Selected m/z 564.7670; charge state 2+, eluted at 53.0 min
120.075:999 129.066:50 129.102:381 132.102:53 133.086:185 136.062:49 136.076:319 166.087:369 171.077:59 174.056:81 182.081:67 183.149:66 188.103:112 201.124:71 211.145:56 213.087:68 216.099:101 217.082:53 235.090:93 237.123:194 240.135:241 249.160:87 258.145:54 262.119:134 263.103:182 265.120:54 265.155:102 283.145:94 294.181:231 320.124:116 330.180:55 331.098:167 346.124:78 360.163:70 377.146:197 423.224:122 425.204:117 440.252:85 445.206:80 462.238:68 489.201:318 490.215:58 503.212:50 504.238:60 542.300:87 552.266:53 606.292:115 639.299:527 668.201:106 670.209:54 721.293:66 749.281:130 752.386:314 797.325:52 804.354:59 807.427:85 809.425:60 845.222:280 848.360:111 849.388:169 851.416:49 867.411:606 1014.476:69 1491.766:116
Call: GGFDLSEEKF (secure, 99%)
Modified residues: none; Molecular formula: C51H73N11O18; Calculated monoisotopic mass: 1127.5135 Da; Mass error: +5.3 ppm; Cleavages seen: 8 of 9; Protein: Ubiquitin carboxyl-terminal hydrolase 5 (USP5, P45974); Taxon: Homo sapiens; Measured neutral mass: 1127.519 Da
Labelled peaks: [(166.087, "y1"), (262.119, "b3"), (294.181, "y2"), (320.124, "internal-GFD"), (346.124, "internal-SEE"), (377.146, "b4"), (423.224, "y3"), (425.204, "y7-H2O++"), (552.266, "y4"), (639.299, "y5"), (752.386, "y6"), (867.411, "y7"), (1014.476, "y8")]

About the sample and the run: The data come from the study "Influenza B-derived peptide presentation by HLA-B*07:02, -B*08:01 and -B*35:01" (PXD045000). The sample was taken from Homo sapiens. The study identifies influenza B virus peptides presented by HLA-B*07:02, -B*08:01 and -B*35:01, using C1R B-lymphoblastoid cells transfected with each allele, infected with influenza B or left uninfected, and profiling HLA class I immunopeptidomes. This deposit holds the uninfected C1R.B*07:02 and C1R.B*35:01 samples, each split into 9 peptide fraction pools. No enzymatic digestion preceded the measurement of these peptides. Measurements were performed with Q Exactive as the instrument.